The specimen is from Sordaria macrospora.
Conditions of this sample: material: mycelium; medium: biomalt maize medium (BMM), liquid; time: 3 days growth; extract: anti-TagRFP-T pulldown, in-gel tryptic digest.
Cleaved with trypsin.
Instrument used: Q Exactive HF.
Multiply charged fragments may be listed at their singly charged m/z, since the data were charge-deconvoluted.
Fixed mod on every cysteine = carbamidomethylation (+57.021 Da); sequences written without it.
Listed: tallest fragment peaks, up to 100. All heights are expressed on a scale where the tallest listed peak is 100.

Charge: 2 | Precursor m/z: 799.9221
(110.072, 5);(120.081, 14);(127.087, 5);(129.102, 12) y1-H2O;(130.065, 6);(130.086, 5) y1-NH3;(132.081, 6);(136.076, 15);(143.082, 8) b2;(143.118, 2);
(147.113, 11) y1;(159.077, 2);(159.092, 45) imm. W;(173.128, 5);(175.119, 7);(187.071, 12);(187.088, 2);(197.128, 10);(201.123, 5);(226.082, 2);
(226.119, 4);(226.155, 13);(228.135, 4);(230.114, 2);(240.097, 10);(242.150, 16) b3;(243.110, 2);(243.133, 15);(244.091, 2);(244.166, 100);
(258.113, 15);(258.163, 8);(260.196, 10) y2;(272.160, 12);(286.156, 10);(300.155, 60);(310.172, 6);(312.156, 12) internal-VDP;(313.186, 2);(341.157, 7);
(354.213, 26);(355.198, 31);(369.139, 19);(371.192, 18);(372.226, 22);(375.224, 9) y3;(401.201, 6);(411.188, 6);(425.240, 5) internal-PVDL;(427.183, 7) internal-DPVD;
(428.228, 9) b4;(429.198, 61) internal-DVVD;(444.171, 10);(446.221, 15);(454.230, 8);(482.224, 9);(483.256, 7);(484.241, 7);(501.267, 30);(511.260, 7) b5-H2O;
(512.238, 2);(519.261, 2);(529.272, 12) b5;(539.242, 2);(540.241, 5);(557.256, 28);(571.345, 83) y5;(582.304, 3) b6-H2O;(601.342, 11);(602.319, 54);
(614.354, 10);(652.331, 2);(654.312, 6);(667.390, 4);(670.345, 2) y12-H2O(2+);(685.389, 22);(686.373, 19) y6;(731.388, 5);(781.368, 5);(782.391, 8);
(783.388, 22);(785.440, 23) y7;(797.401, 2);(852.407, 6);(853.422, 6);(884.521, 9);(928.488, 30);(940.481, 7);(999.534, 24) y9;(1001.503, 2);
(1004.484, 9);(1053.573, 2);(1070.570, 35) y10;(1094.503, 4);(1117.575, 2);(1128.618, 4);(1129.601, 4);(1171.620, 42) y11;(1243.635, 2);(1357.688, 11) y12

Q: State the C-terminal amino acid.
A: That is lysine (K).

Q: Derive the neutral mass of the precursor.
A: 1597.830 Da, calculated as (m/z − 1.00728) × 2.

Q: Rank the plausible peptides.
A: {"AAVWTADVVDPVDLK": "firm"}

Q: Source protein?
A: D-arabinono-1,4-lactone oxidase (SMACR_02909, A0A8S8ZZR2), residues 258 to 272.

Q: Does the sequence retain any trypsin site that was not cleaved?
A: No, none.

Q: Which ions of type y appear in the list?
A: y1, y2, y3, y5, y6, y7, y9, y10, y11 and y12.

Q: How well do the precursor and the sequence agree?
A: Theoretical m/z = 799.9249, thus error = -3.5 ppm.